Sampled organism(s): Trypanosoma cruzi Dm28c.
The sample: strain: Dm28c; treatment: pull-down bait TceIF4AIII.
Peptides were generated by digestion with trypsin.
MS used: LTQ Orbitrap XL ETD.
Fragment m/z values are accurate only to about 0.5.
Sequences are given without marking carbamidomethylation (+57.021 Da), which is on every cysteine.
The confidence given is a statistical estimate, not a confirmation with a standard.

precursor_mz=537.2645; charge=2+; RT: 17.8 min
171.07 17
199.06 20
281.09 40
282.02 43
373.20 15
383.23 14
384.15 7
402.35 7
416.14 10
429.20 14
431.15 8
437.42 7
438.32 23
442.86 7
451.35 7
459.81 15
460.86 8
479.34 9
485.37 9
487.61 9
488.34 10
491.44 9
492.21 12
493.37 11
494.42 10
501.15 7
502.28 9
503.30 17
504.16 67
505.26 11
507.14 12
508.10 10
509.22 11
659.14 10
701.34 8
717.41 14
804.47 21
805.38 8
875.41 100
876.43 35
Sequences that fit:
1. VVASDNDPTR (99%)
Calculated mass: 1072.5149 Da; Mass error: -0.4 ppm; Explained intensity: 40%; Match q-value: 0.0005; Protein: Uncharacterized protein (TCDM_07998, V5B8V4)
Peak annotations:
875.41,y8
876.43,y8 M+1
438.32,y8++
804.47,y7
199.06,b2
171.07,a2
373.20,y3
717.41,y6
488.34,y4
701.34,b7
805.38,y7 M+1